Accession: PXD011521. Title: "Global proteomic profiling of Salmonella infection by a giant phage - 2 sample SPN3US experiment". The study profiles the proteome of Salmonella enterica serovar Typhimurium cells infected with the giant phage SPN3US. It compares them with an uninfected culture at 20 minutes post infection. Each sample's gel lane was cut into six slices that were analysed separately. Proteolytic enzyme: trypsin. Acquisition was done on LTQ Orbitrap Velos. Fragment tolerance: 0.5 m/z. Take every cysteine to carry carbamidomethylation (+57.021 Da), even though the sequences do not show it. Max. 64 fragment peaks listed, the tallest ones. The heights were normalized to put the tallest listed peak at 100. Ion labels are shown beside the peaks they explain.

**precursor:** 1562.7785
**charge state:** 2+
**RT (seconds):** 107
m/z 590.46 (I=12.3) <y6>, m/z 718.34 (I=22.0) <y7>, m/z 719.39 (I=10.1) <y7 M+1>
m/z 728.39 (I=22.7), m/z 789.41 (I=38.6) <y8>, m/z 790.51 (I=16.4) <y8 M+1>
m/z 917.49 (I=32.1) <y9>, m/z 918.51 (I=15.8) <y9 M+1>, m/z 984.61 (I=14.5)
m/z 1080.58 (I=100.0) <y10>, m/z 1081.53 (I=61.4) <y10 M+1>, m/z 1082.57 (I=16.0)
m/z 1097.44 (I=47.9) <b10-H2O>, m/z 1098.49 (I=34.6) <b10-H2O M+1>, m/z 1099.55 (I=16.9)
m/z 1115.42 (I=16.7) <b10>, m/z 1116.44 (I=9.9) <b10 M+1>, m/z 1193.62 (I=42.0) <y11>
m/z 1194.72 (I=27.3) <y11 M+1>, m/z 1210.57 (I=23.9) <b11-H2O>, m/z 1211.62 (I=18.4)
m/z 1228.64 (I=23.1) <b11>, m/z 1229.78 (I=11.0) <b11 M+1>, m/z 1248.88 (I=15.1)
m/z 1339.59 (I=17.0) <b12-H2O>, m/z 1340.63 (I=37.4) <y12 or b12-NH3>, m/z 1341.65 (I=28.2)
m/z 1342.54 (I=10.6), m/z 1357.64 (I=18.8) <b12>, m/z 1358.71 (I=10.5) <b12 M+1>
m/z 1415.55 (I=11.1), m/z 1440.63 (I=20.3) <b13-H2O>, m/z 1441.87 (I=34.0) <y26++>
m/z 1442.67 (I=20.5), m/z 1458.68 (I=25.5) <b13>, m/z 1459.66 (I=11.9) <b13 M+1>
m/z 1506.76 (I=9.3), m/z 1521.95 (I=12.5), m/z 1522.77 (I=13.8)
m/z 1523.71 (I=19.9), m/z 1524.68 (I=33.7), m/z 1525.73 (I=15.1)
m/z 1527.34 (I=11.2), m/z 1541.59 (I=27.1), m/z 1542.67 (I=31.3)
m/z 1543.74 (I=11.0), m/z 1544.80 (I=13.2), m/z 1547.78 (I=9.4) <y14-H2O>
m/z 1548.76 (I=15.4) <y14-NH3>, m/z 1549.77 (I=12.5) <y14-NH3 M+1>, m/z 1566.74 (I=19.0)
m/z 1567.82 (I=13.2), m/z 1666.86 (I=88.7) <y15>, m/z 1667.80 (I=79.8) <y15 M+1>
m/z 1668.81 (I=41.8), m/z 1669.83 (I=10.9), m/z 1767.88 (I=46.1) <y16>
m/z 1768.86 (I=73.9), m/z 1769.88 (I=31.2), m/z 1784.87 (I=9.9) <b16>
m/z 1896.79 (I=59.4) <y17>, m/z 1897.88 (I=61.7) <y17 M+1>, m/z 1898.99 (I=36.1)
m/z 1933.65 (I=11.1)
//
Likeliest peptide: ELGSNEPFQLLETTPQFIYQAQSGLTGR
Certainty: 0.90
Modifications: none
Molecular formula: C139H214N36O46
Calculated mass: 3123.5513 Da
Precursor mass error: -2.8 ppm
Matched intensity: 64%
Bonds covered: 12 of 27
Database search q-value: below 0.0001
Precursor neutral mass: 3123.542 Da
Order not fixed by the main ion series: E1-L2, G3-L10, T14-Q16, S23-R28